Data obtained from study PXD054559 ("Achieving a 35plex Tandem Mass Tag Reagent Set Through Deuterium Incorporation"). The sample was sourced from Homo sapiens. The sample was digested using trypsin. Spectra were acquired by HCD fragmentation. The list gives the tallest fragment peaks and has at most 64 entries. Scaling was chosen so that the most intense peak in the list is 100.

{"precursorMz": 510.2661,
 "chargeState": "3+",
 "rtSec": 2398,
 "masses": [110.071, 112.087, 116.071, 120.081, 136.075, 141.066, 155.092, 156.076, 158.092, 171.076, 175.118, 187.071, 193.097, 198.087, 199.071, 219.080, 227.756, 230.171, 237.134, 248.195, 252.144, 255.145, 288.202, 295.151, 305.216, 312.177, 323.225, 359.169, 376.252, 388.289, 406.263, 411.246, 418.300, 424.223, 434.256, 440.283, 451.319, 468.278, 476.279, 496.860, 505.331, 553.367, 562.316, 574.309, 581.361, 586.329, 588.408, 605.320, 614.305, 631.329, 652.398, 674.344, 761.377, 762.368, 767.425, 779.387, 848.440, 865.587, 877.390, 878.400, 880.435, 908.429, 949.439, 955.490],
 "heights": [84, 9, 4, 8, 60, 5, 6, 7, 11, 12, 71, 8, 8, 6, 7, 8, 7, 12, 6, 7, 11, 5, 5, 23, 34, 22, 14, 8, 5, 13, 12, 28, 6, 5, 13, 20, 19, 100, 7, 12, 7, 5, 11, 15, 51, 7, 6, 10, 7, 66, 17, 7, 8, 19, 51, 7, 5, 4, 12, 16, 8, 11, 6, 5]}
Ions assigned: 175.118 [y1 +R]; 312.177 [y2 +H]; 411.246 [y3 +V]; 574.309 [y4 +Y]; 631.329 [y5 +G]; 762.368 [y6 +M]; 877.390 [y7 +D]; 468.278 [b1 +[+304.2071]-Y]; 581.361 [b2 +L]; 652.398 [b3 +A]; 767.425 [b4 +D]; 955.490 [b6 +MG]; 158.092 [y1-NH3]; 295.151 [y2-NH3]; 614.305 [y5-NH3]; 440.283 [a1]; 553.367 [a2]; 187.071 [AD internal]; 237.134 [VH internal]; 110.071 [immonium H]; 112.087 [immonium R-NH3]; 136.075 [immonium Y]; 305.216 [cleaved tag]
Candidate peptides:
1) [+304.2071]-YLADMGYVHR, 99%
Modifications: a TMTpro tag on the N-terminus; Formula: C63[13C]7H106N16[15N]2O18S; Calculated monoisotopic mass: 1527.7829 Da; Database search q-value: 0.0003; Protein: Ephrin type-A receptor 7 (EPHA7, Q15375); Species: Homo sapiens; Measured neutral mass: 1527.776 Da; Residues the ladder does not order: none